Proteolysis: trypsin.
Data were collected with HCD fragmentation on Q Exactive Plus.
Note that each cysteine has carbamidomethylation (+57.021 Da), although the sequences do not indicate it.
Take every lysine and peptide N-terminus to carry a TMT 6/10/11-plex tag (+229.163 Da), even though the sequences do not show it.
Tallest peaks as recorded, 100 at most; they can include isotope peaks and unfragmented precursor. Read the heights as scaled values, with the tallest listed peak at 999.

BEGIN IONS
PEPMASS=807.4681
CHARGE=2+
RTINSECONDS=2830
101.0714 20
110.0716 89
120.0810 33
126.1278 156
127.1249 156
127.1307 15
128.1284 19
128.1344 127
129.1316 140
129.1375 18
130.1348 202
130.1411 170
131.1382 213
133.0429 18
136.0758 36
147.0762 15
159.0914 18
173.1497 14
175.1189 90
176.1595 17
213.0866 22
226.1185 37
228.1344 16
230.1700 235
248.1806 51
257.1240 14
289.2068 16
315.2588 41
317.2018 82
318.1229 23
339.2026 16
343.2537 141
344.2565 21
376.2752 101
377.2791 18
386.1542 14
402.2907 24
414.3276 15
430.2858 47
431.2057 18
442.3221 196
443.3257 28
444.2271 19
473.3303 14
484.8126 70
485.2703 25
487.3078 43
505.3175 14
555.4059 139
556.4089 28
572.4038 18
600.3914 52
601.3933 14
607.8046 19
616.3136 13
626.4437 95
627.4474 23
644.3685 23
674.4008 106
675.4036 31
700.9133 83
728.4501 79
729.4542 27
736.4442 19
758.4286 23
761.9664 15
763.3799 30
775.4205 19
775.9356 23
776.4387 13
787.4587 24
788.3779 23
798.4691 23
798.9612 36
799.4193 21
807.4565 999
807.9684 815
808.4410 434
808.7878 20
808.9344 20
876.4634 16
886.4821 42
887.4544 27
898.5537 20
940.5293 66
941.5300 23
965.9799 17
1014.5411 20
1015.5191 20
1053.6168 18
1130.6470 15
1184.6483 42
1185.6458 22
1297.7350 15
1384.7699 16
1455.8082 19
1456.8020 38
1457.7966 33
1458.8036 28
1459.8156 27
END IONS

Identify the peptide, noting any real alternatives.
SIGIQPDIILCR [99%]

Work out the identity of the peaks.
230.1700 cleaved tag | 131.1382 tag reporter | 130.1348 tag reporter | 130.1411 tag reporter | 126.1278 tag reporter | 127.1249 tag reporter | 129.1316 tag reporter | 128.1344 tag reporter | 674.4008 y5+ | 175.1189 y1+ | 317.2018 b1+ | 728.4501 b5+ | 940.5293 b7+ | 600.3914 b4+ | 430.2858 b2+ | 487.3078 b3+ | 886.4821 y7+ | 1184.6483 y10+ | 675.4036 y5+ iso1 | 729.4542 b5+ iso1 | 402.2907 a2+ | 318.1229 y2-NH3+ | 941.5300 b7+ iso1 | 1185.6458 y10+ iso1 | 1014.5411 y8+ | 101.0714 immonium Q | 128.1284 tag reporter | 431.2057 y3-NH3+ | 1053.6168 b8+ | 129.1375 tag reporter | 133.0429 immonium C(cam) | 289.2068 a1+ | 339.2026 internal IQP | 127.1307 tag reporter | 1297.7350 y11+ | 601.3933 b4+ iso1

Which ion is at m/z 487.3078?
The ion at m/z 487.3078 is b3+, corresponding to the first 3 residues (SIG), charge 1+.

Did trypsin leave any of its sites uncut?
No missed sites.